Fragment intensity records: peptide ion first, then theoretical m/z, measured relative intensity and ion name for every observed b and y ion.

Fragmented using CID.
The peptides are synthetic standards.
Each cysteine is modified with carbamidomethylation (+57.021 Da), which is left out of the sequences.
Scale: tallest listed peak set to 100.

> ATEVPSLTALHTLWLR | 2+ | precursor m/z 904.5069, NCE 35
302.135 4 b3+
401.203 5 b4+
474.282 6 y3+
587.366 5 y4+
612.367 2 y10++
688.414 12 y5+
698.372 4 b7+
704.409 100 y12++
753.943 26 y13++
799.420 3 b8+
818.464 8 y14++
825.473 22 y6+
868.988 1 y15++
870.457 2 b9+
938.557 13 y7+
983.541 3 b10+
1009.594 10 y8+
1110.642 22 y9+
1120.600 6 b11+
1221.647 3 b12+
1223.726 3 y10+
1310.758 4 y11+
1334.731 5 b13+
1407.811 67 y12+
1520.811 2 b14+
1633.895 3 b15+

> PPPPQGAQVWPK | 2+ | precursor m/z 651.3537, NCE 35
195.113 1 b2+
244.166 11 y2+
389.218 2 b4+
430.245 5 y3+
505.775 8 y9++
517.277 2 b5+
529.313 2 y4+
554.301 100 y10++
602.827 38 y11++
773.394 2 b8+
785.430 2 y7+
872.462 8 b9+
1010.542 9 y9+
1058.542 24 b10+
1107.595 16 y10+
1204.647 2 y11+

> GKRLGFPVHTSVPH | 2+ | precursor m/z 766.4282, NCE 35
253.130 20 y2+
342.225 1 b3+
352.198 1 y3+
439.230 2 y4+
496.793 2 b9++
512.330 1 b5+
540.278 4 y5+
547.317 2 b10++
590.833 3 b11++
640.367 26 b12++
659.399 13 b6+
673.870 5 y12++
677.337 6 y6+
688.893 15 b13++
737.917 1 y13++
855.520 8 b8+
873.458 7 y8+
992.579 10 b9+
1077.548 1 y10+
1093.626 3 b10+
1180.659 2 b11+
1190.632 3 y11+
1279.727 100 b12+
1376.780 1 b13+

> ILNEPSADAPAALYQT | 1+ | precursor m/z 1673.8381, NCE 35
595.309 3 y5+
666.346 4 y6+
763.398 100 y7+
834.436 45 y8+
840.410 5 b8+
911.447 18 b9+
949.463 12 y9+
1008.500 8 b10+
1020.500 20 y10+
1079.537 23 b11+
1107.532 1 y11+
1150.574 34 b12+
1204.584 74 y12+
1263.658 41 b13+
1333.627 7 y13+
1426.721 30 b14+
1447.670 14 y14+
1554.780 19 b15+
1560.754 1 y15+

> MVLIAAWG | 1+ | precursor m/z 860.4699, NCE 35
457.284 2 b4+
517.277 2 y5+
528.321 7 b5+
599.359 36 b6+
630.361 3 y6+
729.429 2 y7+
785.438 100 b7+

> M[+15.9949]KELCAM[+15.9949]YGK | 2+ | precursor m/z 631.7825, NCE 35
276.138 23 b2+
367.198 23 y3+
405.180 31 b3+
514.233 15 y4+
518.264 23 b4+
558.730 15 b9++
585.270 38 y5+
678.295 15 b5+
745.301 62 y6+
749.332 8 b6+
858.385 92 y7+
896.367 15 b7+
987.427 100 y8+
1059.431 15 b8+
1116.452 8 b9+

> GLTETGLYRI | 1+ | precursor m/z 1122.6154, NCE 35
621.372 8 y5+
722.420 100 y6+
835.420 4 b8+
952.510 4 y8+
991.521 54 b9+